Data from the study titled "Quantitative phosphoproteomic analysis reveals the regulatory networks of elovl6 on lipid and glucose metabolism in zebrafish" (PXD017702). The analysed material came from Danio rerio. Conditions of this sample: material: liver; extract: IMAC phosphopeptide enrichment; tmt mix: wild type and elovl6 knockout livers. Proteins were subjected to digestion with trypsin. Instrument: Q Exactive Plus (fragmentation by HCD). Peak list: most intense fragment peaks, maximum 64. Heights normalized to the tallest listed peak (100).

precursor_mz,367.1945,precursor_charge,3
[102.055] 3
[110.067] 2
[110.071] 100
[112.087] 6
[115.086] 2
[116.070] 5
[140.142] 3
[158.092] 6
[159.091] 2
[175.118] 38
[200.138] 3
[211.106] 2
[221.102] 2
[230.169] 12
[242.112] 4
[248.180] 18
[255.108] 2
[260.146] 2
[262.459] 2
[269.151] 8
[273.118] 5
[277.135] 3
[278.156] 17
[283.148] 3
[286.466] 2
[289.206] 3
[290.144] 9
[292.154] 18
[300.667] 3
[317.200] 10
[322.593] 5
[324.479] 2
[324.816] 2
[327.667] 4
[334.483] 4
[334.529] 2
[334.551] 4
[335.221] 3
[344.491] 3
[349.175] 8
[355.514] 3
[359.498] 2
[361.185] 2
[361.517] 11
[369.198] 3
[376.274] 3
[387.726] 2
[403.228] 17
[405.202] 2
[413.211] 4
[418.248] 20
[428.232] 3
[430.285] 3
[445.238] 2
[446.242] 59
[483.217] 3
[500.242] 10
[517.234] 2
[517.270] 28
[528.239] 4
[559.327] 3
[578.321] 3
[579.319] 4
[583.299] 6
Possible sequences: {"[TMT6plex]-SEHNLDR": 0.99}
Mods: a TMT 6/10/11-plex tag on the N-terminus
Calculated monoisotopic mass: 1098.5621 Da
Intensity explained: 71%
Bond coverage: 6 of 6
Protein match: Tight junction protein ZO-2a isoform X1 (tjp2a, A0A8M3B637)
Position in protein: 316-322
Species: Danio rerio
Precursor neutral mass: 1098.562 Da
Peaks accounted for:
102.055 → immonium E
110.071 → immonium H
112.087 → immonium R-NH3
158.092 → y1-NH3+
175.118 → y1+
230.169 → cleaved tag
273.118 → y2-NH3+
283.148 → b3-H2O++
289.206 → a1+
290.144 → y2+
292.154 → b3++
317.200 → b1+
327.667 → y5++
349.175 → b4++
361.185 → precursor-H2O+++
361.517 → precursor-NH3+++
403.228 → y3+
418.248 → a2+
428.232 → b2-H2O+
446.242 → b2+
500.242 → y4-NH3+
517.270 → y4+
583.299 → b3+